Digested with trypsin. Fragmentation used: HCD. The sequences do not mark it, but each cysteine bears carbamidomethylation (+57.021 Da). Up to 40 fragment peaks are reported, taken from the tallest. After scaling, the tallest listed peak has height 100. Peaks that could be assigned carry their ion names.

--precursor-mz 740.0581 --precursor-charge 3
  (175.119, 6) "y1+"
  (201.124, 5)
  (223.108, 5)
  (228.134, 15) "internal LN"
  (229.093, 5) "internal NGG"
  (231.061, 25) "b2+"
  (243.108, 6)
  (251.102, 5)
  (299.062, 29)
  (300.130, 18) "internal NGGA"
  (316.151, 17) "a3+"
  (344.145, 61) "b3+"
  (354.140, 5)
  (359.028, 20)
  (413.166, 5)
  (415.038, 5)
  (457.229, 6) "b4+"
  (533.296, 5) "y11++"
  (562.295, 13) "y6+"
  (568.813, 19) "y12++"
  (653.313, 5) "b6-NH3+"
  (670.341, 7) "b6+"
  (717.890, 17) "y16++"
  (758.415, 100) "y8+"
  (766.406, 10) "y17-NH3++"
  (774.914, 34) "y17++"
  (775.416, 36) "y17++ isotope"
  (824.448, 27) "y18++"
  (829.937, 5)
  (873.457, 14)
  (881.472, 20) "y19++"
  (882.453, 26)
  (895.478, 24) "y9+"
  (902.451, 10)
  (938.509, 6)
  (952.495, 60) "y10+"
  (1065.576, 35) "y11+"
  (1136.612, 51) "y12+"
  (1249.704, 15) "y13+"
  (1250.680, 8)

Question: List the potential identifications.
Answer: DDILNVNGGAIALGHPVGATGTR
Estimated confidence: confident, 99%

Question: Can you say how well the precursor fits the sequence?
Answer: m/z calculated: 740.0573. Resulting error: +1.0 ppm.

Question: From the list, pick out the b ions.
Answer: b2, b3, b4 and b6.

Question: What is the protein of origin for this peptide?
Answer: Acetyl-CoA acyltransferase (B9G79_09880, A0A1Z3N8S5, Bdellovibrio bacteriovorus), residues 388 to 410.

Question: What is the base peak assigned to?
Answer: For m/z 758.415, the assignment is y8+: the last 8 residues (PVGATGTR), charge 1+.